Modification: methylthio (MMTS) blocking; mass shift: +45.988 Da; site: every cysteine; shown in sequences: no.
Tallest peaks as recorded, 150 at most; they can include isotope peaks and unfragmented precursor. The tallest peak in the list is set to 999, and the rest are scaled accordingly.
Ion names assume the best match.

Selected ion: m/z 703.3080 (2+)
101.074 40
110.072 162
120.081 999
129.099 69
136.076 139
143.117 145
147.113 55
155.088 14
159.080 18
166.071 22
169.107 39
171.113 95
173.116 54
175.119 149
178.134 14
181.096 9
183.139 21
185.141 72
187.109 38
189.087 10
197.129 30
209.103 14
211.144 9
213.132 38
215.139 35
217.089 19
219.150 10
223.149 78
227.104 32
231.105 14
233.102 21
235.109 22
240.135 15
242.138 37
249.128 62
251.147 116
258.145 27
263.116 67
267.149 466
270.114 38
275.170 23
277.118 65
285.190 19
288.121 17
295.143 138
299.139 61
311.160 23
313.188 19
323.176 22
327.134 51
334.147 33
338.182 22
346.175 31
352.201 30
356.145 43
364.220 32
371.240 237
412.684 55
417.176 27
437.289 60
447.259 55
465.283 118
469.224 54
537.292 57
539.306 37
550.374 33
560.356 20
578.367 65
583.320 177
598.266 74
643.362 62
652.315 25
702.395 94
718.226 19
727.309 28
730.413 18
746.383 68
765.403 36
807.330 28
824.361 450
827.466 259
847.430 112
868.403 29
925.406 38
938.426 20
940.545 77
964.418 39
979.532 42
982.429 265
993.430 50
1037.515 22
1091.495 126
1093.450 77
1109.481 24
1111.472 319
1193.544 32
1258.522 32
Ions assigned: 120.081 = Imm-F, 136.076 = Imm-Y, 175.119 = y_1, 227.104 = PE internal, 267.149 = a_2, 277.118 = FE internal, 288.121 = EGT internal, 295.143 = b_2, 338.182 = y_2, 356.145 = PEE internal, 412.684 = y_6²⁺, 469.224 = y_3, 598.266 = y_4, 727.309 = y_5, 807.330 = y_6-NH3, 824.361 = y_6, 925.406 = y_7, 964.418 = y_8-H2O, 982.429 = y_8, 1111.472 = y_9
Proposed sequence: FFEGTPEEMYR
Est. probability: 99%
Modified residues: none
Precursor mass error: -0.4 ppm
Bond coverage: 9 of 10
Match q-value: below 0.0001
From protein: Hydroxyacylglutathione hydrolase, mitochondrial (HAGH, Q5ZI23)
Taxon: Gallus gallus
Residues the ladder does not order: none
Probably co-isolated: YYVTIIDAPGHR/2 at m/z 702.87, with 327.134 = b_2, 537.292 = y_5, 652.315 = y_6, 765.403 = y_7, 979.532 = y_9

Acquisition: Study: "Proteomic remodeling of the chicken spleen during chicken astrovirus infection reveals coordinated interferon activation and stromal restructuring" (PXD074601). The sample derives from Gallus gallus. Experimental condition: strain: specific-pathogen-free White Leghorn; material: spleen; time: 4 days post-infection. Digestion enzyme: trypsin. Measured on Q Exactive.